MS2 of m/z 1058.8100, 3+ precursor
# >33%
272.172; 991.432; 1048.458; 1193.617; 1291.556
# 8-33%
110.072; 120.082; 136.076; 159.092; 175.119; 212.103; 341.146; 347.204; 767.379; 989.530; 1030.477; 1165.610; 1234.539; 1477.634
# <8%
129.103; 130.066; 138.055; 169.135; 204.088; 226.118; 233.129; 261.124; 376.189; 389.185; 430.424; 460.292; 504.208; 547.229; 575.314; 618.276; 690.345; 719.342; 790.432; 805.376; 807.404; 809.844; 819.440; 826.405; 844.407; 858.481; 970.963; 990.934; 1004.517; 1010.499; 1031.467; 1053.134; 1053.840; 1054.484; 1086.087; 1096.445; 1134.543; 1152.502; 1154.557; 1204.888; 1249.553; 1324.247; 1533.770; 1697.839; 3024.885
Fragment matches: 175.119 -> y1 +R | 347.204 -> y3 +AT | 460.292 -> y4 +I | 575.314 -> y5 +D | 690.345 -> y6 +D | 805.376 -> y7 +D | 991.432 -> y9 +GE | 1048.458 -> y10 +G | 1234.539 -> y11 +W | 1291.556 -> y12 +G | 1477.634 -> y13 +W | 990.934 -> y17(2+) | 341.146 -> b3 +PDQ | 504.208 -> b4 +Y | 1030.477 -> b9-17 | 1053.134 -> parent-17(3+) | 212.103 -> internal PN | 120.082 -> imm(F) | 136.076 -> imm(Y) | 159.092 -> imm(W)
Leading candidate: PDQYLKMNGFPNEYWGWGGEDDDIATR (confidence 99%)
Mods: none
Chemical formula: C142H196N36O46S
Theoretical neutral mass: 3173.3825 Da
Bonds covered: 14 of 26
Protein match: Beta-1,4-galactosyltransferase 3 (B4GALT3, O60512)
Protein positions: 242-268
Organism: Homo sapiens
Residues whose order the peaks leave open: P1-Q3, L5-F10, P11-Y14, G19-E20, A25-T26

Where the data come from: Species: Homo sapiens. The fragments were produced by HCD.